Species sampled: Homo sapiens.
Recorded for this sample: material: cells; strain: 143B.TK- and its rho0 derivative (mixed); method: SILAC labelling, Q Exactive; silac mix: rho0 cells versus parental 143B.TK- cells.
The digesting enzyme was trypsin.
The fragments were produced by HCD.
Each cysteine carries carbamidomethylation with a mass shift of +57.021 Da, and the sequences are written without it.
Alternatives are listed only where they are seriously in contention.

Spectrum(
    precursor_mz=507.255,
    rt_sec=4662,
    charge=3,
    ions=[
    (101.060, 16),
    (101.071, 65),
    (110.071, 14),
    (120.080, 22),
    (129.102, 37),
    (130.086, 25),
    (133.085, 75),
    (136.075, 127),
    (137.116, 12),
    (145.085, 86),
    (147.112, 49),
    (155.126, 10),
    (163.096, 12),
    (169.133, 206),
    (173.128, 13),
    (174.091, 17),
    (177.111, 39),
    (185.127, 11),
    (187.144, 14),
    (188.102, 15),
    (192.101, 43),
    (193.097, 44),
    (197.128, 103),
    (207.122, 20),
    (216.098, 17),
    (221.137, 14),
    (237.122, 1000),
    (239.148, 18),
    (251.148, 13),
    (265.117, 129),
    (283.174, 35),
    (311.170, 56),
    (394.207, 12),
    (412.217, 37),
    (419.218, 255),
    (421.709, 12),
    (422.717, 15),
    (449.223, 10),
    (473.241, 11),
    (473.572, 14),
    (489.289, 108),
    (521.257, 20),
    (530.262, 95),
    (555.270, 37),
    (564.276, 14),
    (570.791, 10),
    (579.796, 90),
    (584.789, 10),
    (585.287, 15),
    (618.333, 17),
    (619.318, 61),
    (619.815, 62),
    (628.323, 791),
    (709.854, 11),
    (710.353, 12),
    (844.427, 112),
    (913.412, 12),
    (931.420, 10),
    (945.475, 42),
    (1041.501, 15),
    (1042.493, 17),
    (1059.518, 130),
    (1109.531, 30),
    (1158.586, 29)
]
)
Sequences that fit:
* TYPVNTPERWEK: 99%
Formula: C69H102N18O21
Explained intensity: 80%
Backbone bonds with an ion: 8 of 11
Protein match: DnaJ homolog subfamily C member 2 (DNAJC2, Q99543)
Annotated peaks:
ion	m/z
y1-18	129.102
y1-17	130.086
imm. Y	136.075
y1	147.112
int. PV-28	169.133
int. NT-28	188.102
int. PV	197.128
int. NT	216.098
a2	237.122
b2	265.117
int. PVN	311.170
int. PVNT	412.217
y10^3	419.218
y6^2	422.717
y7^2	473.241
y11^3	473.572
y8^2	530.262
y9-18^2	570.791
y9^2	579.796
y4	618.333
y10-18^2	619.318
y10-17^2	619.815
y10^2	628.323
y11^2	709.854
y11^2 iso1	710.353
y6	844.427
y7	945.475
b9-17	1041.501
y8-17	1042.493
y8	1059.518
y9	1158.586